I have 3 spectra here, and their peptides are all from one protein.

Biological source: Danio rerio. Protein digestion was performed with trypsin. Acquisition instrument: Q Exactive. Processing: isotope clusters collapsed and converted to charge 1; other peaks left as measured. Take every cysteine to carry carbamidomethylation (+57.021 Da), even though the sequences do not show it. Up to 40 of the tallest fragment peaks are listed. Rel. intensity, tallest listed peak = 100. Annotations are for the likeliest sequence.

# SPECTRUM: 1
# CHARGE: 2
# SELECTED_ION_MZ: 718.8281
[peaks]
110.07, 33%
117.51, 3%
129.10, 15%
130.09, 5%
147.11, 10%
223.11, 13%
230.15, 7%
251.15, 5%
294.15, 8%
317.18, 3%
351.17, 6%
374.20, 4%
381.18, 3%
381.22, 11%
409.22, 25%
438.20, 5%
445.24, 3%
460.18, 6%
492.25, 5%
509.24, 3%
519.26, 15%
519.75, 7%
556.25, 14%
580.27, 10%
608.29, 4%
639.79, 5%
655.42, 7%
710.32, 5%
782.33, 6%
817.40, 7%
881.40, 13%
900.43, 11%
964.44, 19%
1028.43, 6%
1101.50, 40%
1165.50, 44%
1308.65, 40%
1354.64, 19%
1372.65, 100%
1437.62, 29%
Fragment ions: 147.11 is y1, 294.15 is y2, 381.18 is y3, 438.20 is y4, 509.24 is y5, 580.27 is y6, 782.33 is y8, 881.40 is y9, 1028.43 is y10, 1165.50 is y11, 639.79 is y12++, 409.22 is b4, 556.25 is b5, 129.10 is y1-H2O, 130.09 is y1-NH3, 230.15 is y2-CH4SO, 317.18 is y3-CH4SO, 374.20 is y4-CH4SO, 445.24 is y5-CH4SO, 817.40 is y9-CH4SO, 964.44 is y10-CH4SO, 1101.50 is y11-CH4SO, 381.22 is a4, 110.07 is immonium H
Candidates: {"ASLHM(+15.99)VSDAAGSM(+15.99)K": "99%"}

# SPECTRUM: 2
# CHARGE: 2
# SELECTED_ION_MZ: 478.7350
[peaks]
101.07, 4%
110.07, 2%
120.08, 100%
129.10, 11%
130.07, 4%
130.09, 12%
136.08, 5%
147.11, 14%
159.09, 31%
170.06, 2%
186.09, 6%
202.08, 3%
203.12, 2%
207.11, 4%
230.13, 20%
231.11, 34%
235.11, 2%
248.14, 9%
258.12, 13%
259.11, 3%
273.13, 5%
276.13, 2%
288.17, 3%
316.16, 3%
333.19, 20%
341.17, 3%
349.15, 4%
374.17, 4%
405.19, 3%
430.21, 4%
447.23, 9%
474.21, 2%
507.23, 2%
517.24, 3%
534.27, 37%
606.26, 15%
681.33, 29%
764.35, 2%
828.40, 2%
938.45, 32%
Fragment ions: 147.11 is y1, 333.19 is y2, 447.23 is y3, 534.27 is y4, 681.33 is y5, 341.17 is y5++, 828.40 is y6, 276.13 is b2, 129.10 is y1-H2O, 130.09 is y1-NH3, 316.16 is y2-NH3, 430.21 is y3-NH3, 517.24 is y4-NH3, 258.12 is b2-H2O, 259.11 is b2-NH3, 405.19 is b3-H2O, 606.26 is b5-H2O, 101.07 is a1, 248.14 is a2, 202.08 is int. SN, 207.11 is int. FS-CO, 235.11 is int. FS, 349.15 is int. FSN, 120.08 is immonium F, 159.09 is immonium W
Candidates: {"QFFSNWK": "99%"}

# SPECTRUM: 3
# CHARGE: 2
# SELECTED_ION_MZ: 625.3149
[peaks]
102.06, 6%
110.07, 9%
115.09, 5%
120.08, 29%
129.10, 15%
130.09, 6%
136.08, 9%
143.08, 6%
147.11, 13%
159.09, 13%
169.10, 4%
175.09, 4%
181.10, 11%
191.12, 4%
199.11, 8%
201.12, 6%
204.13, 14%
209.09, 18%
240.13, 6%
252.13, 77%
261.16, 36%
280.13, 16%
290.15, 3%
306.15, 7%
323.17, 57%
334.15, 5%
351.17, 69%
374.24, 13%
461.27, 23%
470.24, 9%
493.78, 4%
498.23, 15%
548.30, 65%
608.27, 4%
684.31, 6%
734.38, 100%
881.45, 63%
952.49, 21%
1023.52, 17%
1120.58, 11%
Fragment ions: 147.11 is y1, 204.13 is y2, 261.16 is y3, 374.24 is y4, 461.27 is y5, 548.30 is y6, 734.38 is y7, 881.45 is y8, 952.49 is y9, 1023.52 is y10, 1120.58 is y11, 129.10 is y1-H2O, 130.09 is y1-NH3, 209.09 is b2-H2O, 280.13 is b3-H2O, 351.17 is b4-H2O, 498.23 is b5-H2O, 684.31 is b6-H2O, 102.06 is a1, 199.11 is a2, 115.09 is int. AA-CO, 143.08 is int. AA, 169.10 is int. PA, 201.12 is int. SL, 240.13 is int. PAA, 290.15 is int. AAF, 334.15 is int. FW, 120.08 is immonium F, 159.09 is immonium W
Candidates: {"EPAAFWSSLGGK": "99%"}

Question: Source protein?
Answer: Macrophage-capping protein (scinla, A0JMJ1).

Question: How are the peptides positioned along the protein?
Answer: ASLHMVSDAAGSMK (242-255), QFFSNWK (335-341), EPAAFWSSLGGK (581-592).

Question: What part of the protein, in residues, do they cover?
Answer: 33/720 residues (5%).